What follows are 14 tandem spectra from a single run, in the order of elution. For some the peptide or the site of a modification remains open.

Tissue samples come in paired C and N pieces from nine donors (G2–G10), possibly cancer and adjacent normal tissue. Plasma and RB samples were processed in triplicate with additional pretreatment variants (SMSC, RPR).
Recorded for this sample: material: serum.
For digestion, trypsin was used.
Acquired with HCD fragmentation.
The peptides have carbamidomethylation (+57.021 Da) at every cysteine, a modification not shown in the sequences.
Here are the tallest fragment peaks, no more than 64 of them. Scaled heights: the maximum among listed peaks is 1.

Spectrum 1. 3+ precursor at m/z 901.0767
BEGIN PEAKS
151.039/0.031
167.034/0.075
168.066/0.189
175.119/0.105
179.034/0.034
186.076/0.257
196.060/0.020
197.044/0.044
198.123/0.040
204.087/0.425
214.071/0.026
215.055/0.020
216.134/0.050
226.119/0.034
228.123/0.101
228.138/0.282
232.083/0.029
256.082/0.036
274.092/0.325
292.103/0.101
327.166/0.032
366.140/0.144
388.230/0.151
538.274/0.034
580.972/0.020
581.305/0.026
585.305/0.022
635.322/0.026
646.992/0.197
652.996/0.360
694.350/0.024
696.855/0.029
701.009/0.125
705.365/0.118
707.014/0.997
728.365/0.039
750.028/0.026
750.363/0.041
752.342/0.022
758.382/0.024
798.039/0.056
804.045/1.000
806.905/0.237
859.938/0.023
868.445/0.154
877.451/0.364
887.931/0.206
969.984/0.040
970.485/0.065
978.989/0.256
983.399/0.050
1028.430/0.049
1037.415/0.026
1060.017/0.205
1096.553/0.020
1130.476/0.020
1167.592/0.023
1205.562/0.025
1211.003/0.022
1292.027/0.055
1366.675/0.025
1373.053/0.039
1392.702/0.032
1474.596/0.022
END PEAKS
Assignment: none found

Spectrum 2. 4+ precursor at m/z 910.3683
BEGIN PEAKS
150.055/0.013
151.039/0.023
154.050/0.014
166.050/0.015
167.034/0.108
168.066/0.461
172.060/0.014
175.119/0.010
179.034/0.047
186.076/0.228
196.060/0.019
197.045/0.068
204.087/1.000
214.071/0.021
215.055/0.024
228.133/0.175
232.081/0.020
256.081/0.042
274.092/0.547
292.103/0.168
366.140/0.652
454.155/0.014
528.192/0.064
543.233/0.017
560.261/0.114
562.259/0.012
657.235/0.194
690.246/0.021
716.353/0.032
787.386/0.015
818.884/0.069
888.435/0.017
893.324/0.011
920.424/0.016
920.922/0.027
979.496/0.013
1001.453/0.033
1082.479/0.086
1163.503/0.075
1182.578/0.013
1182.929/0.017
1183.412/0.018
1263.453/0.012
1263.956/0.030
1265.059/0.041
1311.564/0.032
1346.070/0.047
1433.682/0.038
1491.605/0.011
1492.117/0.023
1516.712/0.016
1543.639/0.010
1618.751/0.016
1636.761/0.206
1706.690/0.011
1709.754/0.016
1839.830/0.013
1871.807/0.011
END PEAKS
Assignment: GTAN[+2204.7724]TTTAGVPCQR, 90%
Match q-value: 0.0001; Residues whose order the peaks leave open: G1-T6, G9-V10, P11-Q13
Peak identities:
- 168.066: HexNAc-2H2O oxonium
- 175.119: y1+
- 186.076: HexNAc-H2O oxonium
- 204.087: HexNAc oxonium
- 228.133: int AGV
- 274.092: NeuAc-H2O oxonium
- 292.103: NeuAc oxonium
- 366.140: HexHexNAc oxonium
- 528.192: Hex2HexNAc oxonium
- 543.233: y4-NH3+
- 560.261: y4+
- 657.235: HexHexNAcNeuAc oxonium
- 716.353: y6+
- 787.386: y7+
- 818.884: Y1++
- 888.435: y8+
- 920.424: Y2++
- 920.922: Y2++ isotope
- 1001.453: Y3++
- 1082.479: Y4++
- 1163.503: Y5++
- 1433.682: Y0+
- 1636.761: Y1+
- 1839.830: Y2+

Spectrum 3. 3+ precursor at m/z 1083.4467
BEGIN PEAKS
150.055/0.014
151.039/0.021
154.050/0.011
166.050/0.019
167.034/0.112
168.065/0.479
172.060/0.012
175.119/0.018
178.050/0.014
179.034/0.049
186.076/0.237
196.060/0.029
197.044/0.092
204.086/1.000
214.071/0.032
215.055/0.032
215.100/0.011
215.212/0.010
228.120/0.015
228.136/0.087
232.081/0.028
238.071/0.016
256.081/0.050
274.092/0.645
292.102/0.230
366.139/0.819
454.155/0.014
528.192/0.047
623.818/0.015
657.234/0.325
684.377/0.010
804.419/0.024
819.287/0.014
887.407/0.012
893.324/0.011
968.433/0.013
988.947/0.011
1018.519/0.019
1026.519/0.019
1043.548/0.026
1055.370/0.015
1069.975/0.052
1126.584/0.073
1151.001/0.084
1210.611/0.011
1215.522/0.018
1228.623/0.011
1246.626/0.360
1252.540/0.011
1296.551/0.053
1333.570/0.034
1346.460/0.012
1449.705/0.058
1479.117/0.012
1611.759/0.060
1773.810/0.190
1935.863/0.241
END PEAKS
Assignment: unknown

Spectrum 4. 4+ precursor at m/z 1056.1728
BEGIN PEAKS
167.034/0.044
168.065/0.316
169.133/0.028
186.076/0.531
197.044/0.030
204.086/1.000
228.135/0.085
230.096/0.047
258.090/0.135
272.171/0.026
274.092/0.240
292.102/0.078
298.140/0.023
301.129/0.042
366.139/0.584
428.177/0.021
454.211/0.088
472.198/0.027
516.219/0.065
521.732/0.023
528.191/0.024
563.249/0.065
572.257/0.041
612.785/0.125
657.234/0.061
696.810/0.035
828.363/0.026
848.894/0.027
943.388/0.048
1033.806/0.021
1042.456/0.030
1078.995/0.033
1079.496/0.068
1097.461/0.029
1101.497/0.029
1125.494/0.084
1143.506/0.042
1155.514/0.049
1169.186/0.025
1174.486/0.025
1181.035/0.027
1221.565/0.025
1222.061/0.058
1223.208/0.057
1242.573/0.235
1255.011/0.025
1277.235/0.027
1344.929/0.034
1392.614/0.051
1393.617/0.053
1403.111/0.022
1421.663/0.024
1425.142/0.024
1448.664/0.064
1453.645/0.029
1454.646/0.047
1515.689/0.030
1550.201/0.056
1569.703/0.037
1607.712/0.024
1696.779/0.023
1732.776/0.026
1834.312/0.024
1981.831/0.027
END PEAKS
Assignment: no reliable match

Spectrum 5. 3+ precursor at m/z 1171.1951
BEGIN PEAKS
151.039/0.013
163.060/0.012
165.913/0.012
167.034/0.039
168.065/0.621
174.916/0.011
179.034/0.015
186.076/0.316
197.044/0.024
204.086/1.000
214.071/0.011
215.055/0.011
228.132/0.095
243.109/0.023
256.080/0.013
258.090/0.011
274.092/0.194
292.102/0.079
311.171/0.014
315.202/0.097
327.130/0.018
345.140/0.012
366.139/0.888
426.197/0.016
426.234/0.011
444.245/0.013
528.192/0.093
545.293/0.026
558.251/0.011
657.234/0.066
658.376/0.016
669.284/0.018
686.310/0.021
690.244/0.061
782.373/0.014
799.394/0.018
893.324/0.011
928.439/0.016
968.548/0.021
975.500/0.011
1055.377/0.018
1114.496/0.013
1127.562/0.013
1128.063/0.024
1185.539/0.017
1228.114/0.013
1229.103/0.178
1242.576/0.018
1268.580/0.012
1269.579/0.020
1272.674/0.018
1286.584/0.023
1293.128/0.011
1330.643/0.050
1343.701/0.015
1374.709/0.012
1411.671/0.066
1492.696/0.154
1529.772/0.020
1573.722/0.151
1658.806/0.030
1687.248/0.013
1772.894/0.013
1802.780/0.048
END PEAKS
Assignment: ADGTVNQIEGEATPVNLTEPAK carrying about 1257 Da of N-glycan of unsettled composition, 90%
Peak identities:
- 168.065: HexNAc-2H2O oxonium
- 186.076: HexNAc-H2O oxonium
- 204.086: HexNAc oxonium
- 228.132: int NL
- 243.109: int NQ
- 311.171: int PVN
- 315.202: y3+
- 327.130: b4-H2O+
- 345.140: b4+
- 366.139: HexHexNAc oxonium
- 426.197: b5-H2O+
- 426.234: y4-H2O+
- 444.245: y4+
- 528.192: Hex2HexNAc oxonium
- 545.293: y5+
- 558.251: b6+
- 658.376: y6+
- 669.284: b7-NH3+
- 686.310: b7+
- 782.373: b8-NH3+
- 799.394: b8+
- 928.439: b9+
- 968.548: y9+
- 1114.496: b11+
- 1127.562: Y0++
- 1128.063: Y0++ isotope
- 1185.539: b12+
- 1229.103: Y1++
- 1268.580: b13-H2O+
- 1286.584: b13+
- 1330.643: Y2++
- 1411.671: Y3++
- 1492.696: Y4++
- 1573.722: Y5++

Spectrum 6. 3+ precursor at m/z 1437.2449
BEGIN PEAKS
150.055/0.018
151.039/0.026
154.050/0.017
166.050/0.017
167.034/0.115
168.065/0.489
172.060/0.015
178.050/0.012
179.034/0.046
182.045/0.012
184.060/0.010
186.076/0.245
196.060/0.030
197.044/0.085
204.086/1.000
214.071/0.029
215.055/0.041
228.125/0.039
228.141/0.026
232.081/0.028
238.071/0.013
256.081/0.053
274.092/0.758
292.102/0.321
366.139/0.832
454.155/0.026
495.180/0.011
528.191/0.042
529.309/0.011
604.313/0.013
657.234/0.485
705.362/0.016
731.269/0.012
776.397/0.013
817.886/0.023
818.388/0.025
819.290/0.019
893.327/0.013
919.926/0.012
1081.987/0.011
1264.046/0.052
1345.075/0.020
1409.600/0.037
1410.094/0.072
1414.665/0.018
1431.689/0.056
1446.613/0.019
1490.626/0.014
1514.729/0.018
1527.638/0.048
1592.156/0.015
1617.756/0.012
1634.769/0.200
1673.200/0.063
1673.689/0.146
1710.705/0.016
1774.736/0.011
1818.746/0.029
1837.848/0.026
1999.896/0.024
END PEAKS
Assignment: LNAENNATFYFK with an N-glycan of about 2878 Da, composition not settled, 90%
Peak identities:
- 168.065: HexNAc-2H2O oxonium
- 186.076: HexNAc-H2O oxonium
- 204.086: HexNAc oxonium
- 274.092: NeuAc-H2O oxonium
- 292.102: NeuAc oxonium
- 366.139: HexHexNAc oxonium
- 528.191: Hex2HexNAc oxonium
- 604.313: y4+
- 657.234: HexHexNAcNeuAc oxonium
- 705.362: y5+
- 776.397: y6+
- 817.886: Y1++
- 818.388: Y1++ isotope
- 1431.689: Y0+
- 1634.769: Y1+
- 1837.848: Y2+
- 1999.896: Y3+

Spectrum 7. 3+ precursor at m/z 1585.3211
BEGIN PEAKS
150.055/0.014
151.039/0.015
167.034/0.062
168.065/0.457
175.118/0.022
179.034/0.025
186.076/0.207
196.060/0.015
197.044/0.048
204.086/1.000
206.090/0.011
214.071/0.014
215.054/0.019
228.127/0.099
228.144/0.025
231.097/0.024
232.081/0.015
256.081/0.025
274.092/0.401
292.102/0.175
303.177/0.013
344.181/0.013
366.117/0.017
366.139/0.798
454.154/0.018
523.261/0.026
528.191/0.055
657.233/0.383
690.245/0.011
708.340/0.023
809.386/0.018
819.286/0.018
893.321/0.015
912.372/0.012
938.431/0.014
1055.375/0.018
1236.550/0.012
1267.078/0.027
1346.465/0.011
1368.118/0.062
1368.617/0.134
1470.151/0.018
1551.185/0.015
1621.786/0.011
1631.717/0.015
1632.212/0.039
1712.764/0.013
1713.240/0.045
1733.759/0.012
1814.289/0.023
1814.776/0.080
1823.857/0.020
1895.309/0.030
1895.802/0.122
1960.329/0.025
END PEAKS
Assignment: TELFSSSCPGGIMLNETGQGYQR with an N-glycan of about 2222 Da, composition not settled, 90%
Peak identities:
- 168.065: HexNAc-2H2O oxonium
- 175.118: y1+
- 186.076: HexNAc-H2O oxonium
- 204.086: HexNAc oxonium
- 231.097: b2+
- 274.092: NeuAc-H2O oxonium
- 292.102: NeuAc oxonium
- 303.177: y2+
- 344.181: b3+
- 366.139: HexHexNAc oxonium
- 523.261: y4+
- 528.191: Hex2HexNAc oxonium
- 657.233: HexHexNAcNeuAc oxonium
- 708.340: y6+
- 809.386: y7+
- 912.372: b8+
- 938.431: y8+
- 1236.550: b12+
- 1368.118: Y1++
- 1368.617: Y1++ isotope
- 1631.717: Y4++
- 1632.212: Y4++ isotope

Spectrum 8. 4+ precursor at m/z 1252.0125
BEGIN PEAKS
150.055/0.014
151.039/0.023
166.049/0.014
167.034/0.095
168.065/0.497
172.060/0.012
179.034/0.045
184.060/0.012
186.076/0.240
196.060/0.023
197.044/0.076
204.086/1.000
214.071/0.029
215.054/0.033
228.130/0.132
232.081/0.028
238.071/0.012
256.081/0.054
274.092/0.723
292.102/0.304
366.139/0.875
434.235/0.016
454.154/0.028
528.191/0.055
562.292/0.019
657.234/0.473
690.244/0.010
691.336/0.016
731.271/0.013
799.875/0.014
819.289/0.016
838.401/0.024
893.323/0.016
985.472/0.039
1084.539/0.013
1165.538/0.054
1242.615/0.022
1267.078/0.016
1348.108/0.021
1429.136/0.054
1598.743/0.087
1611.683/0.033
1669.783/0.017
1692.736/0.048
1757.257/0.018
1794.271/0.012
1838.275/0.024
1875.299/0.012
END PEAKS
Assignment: ENLTAPGSDSAVFFEQGTTR, glycosylated (about 2878 Da of glycan, composition uncertain), 90%
Peak identities:
- 168.065: HexNAc-2H2O oxonium
- 186.076: HexNAc-H2O oxonium
- 204.086: HexNAc oxonium
- 274.092: NeuAc-H2O oxonium
- 292.102: NeuAc oxonium
- 366.139: HexHexNAc oxonium
- 434.235: y4+
- 528.191: Hex2HexNAc oxonium
- 562.292: y5+
- 657.234: HexHexNAcNeuAc oxonium
- 691.336: y6+
- 799.875: y15++
- 838.401: y7+
- 985.472: y8+
- 1084.539: y9+
- 1165.538: Y1++
- 1242.615: y11+
- 1267.078: Y2++
- 1348.108: Y3++
- 1429.136: Y4++
- 1598.743: y15+
- 1669.783: y16+

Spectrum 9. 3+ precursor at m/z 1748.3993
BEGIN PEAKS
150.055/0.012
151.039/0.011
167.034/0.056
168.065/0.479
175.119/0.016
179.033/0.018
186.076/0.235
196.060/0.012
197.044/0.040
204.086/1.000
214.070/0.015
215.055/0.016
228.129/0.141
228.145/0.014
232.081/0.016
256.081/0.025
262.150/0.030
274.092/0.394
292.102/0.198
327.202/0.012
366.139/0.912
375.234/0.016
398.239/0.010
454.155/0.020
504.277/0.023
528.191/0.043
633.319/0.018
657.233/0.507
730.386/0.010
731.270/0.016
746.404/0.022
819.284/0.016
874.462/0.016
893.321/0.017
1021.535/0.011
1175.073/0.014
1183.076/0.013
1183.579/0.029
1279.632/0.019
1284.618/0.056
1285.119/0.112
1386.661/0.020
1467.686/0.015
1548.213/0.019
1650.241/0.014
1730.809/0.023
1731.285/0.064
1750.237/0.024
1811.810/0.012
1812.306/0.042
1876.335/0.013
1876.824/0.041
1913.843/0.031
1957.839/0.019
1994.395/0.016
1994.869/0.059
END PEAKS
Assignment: AALAAFNAQNNGSNFQLEEISR plus an N-glycan near 2878 Da; its composition is open, 90%
Peak identities:
- 168.065: HexNAc-2H2O oxonium
- 175.119: y1+
- 186.076: HexNAc-H2O oxonium
- 204.086: HexNAc oxonium
- 262.150: y2+
- 274.092: NeuAc-H2O oxonium
- 292.102: NeuAc oxonium
- 327.202: b4+
- 366.139: HexHexNAc oxonium
- 375.234: y3+
- 398.239: b5+
- 504.277: y4+
- 528.191: Hex2HexNAc oxonium
- 633.319: y5+
- 657.233: HexHexNAcNeuAc oxonium
- 730.386: b8+
- 746.404: y6+
- 874.462: y7+
- 1021.535: y8+
- 1183.076: Y0++
- 1183.579: Y0++ isotope
- 1279.632: y11+
- 1284.618: Y1++
- 1285.119: Y1++ isotope
- 1548.213: Y4++

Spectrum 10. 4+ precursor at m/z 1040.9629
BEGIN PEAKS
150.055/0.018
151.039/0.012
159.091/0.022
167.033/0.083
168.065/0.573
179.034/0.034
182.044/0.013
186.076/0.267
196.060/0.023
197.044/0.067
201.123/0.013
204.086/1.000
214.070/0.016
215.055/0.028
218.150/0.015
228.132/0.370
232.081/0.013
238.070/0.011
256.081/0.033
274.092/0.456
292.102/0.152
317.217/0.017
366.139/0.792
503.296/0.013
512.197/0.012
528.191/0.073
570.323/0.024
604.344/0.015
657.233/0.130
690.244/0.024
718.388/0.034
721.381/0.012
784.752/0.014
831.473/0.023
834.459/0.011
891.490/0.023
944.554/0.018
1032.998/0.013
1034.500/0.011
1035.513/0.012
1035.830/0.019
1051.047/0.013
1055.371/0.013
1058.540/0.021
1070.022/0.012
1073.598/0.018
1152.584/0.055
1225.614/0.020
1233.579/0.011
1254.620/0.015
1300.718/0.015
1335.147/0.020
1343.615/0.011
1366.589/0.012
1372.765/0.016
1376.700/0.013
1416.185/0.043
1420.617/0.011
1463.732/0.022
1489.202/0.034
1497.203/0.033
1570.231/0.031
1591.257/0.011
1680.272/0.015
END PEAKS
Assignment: VLSN[+2059.7349]NSDANLELINTWVAK, 90%
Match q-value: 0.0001; Residues whose order the peaks leave open: V1-A8, N9-L10, A18-K19
Peak identities:
- 159.091: immonium W
- 168.065: HexNAc-2H2O oxonium
- 186.076: HexNAc-H2O oxonium
- 201.123: y2-NH3+
- 204.086: HexNAc oxonium
- 218.150: y2+
- 228.132: int NL
- 274.092: NeuAc-H2O oxonium
- 292.102: NeuAc oxonium
- 317.217: y3+
- 366.139: HexHexNAc oxonium
- 503.296: y4+
- 512.197: HexHexNAcFuc oxonium
- 528.191: Hex2HexNAc oxonium
- 604.344: y5+
- 657.233: HexHexNAcNeuAc oxonium
- 718.388: y6+
- 831.473: y7+
- 944.554: y8+
- 1051.047: Y0++
- 1073.598: y9+
- 1152.584: Y1++
- 1225.614: Y1+Fuc++
- 1300.718: y11+
- 1335.147: Y3++
- 1416.185: Y4++
- 1497.203: Y5++

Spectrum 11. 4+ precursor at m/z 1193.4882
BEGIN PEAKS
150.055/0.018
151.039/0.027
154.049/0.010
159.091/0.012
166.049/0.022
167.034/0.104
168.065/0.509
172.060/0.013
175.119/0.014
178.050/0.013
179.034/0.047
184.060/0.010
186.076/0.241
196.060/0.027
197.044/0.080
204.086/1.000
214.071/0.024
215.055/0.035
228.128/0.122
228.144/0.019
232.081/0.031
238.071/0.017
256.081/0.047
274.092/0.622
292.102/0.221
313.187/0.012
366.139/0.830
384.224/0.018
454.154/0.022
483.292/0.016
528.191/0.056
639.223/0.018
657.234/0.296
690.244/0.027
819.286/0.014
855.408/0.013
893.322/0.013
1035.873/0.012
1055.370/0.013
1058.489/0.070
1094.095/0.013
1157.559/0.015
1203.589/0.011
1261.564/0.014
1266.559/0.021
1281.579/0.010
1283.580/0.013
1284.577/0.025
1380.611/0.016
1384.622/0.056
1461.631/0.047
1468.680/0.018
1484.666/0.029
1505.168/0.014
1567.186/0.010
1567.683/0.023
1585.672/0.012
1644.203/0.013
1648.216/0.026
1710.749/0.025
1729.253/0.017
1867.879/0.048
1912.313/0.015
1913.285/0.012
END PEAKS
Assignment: ALQAVYSM[+15.9949]MSWPDDVPPEGWN[+2204.7724]R isolated at M+1, 90%
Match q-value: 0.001; Residues whose order the peaks leave open: A1-Q3, Y6-W11, P12-V15, P16-N21
Peak identities:
- 159.091: immonium W
- 168.065: HexNAc-2H2O oxonium
- 175.119: y1+
- 186.076: HexNAc-H2O oxonium
- 204.086: HexNAc oxonium
- 274.092: NeuAc-H2O oxonium
- 292.102: NeuAc oxonium
- 313.187: b3+
- 366.139: HexHexNAc oxonium
- 384.224: b4+
- 483.292: b5+
- 528.191: Hex2HexNAc oxonium
- 657.234: HexHexNAcNeuAc oxonium
- 855.408: y7+
- 1266.559: b11-H2O+
- 1281.579: y11+
- 1284.577: b11+
- 1384.622: Y1++
- 1567.186: Y3++
- 1567.683: Y3++ isotope
- 1648.216: Y4++
- 1710.749: b15+

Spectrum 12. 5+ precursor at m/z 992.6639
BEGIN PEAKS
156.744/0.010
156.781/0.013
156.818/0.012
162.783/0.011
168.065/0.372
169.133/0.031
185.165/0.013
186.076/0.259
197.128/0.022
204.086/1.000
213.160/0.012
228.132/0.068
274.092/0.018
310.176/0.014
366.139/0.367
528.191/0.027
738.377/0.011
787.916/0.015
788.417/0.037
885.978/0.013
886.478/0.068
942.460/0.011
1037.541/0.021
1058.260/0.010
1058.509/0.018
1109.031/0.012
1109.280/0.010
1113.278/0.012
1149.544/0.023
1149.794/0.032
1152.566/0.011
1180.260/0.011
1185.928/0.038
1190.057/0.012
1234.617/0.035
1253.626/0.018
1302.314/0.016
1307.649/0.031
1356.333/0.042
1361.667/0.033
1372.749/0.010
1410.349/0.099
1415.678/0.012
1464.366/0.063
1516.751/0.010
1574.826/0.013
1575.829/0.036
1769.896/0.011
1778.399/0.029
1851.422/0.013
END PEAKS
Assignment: no confident match

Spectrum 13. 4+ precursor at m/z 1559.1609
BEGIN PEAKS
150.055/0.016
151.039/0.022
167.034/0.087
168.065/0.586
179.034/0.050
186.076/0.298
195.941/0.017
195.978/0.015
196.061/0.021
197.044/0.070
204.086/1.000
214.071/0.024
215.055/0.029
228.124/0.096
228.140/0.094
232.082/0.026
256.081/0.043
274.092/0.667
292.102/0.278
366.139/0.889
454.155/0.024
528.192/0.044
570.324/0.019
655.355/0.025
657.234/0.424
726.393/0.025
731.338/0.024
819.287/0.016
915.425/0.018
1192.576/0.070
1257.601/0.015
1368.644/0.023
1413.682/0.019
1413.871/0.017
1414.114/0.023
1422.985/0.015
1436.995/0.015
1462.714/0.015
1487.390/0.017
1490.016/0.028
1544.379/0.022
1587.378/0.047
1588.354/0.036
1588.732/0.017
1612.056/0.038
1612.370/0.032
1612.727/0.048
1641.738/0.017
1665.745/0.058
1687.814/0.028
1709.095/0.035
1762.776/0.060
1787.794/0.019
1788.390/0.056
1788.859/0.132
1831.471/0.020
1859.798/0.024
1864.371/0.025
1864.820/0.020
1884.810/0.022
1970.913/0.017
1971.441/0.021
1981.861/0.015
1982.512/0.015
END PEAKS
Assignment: FSLLGHASISCTVEN[+2861.0001]ETIGVWRPSPPTCEK, 90%
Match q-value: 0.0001; Residues whose order the peaks leave open: F1-H6, S8-I18, G19-V20, W21-R22, P23-S24, P25-K30
Peak identities:
- 168.065: HexNAc-2H2O oxonium
- 186.076: HexNAc-H2O oxonium
- 204.086: HexNAc oxonium
- 274.092: NeuAc-H2O oxonium
- 292.102: NeuAc oxonium
- 366.139: HexHexNAc oxonium
- 528.192: Hex2HexNAc oxonium
- 655.355: b6+
- 657.234: HexHexNAcNeuAc oxonium
- 726.393: b7+
- 731.338: y6+
- 915.425: y8+
- 1192.576: Y1+++
- 1257.601: y10+
- 1413.682: y12+
- 1970.913: Y3++

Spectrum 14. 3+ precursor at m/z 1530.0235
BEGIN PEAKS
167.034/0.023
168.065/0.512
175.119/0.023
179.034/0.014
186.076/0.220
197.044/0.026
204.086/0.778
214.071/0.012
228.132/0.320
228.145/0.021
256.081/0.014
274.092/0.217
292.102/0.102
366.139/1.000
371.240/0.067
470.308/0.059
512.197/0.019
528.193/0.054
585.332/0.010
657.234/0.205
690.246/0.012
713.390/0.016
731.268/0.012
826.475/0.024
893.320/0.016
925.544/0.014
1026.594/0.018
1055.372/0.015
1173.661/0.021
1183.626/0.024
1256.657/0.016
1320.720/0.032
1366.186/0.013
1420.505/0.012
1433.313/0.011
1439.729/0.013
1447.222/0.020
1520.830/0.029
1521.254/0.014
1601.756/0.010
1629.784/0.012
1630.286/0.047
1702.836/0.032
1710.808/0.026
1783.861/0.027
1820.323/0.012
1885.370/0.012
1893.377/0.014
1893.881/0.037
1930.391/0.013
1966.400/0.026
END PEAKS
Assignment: VSN[+2424.8671]QTLSLFFTVLQDVPVR, 90%
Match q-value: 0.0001; Residues whose order the peaks leave open: V1-L6, S7-L8, P17-V18
Peak identities:
- 168.065: HexNAc-2H2O oxonium
- 175.119: y1+
- 186.076: HexNAc-H2O oxonium
- 204.086: HexNAc oxonium
- 274.092: NeuAc-H2O oxonium
- 292.102: NeuAc oxonium
- 366.139: HexHexNAc oxonium
- 371.240: y3+
- 470.308: y4+
- 512.197: HexHexNAcFuc oxonium
- 528.193: Hex2HexNAc oxonium
- 585.332: y5+
- 657.234: HexHexNAcNeuAc oxonium
- 713.390: y6+
- 826.475: y7+
- 925.544: y8+
- 1026.594: y9+
- 1173.661: y10+
- 1183.626: Y1++
- 1256.657: Y1+Fuc++
- 1320.720: y11+
- 1366.186: Y3++
- 1447.222: Y4++
- 1520.830: y13+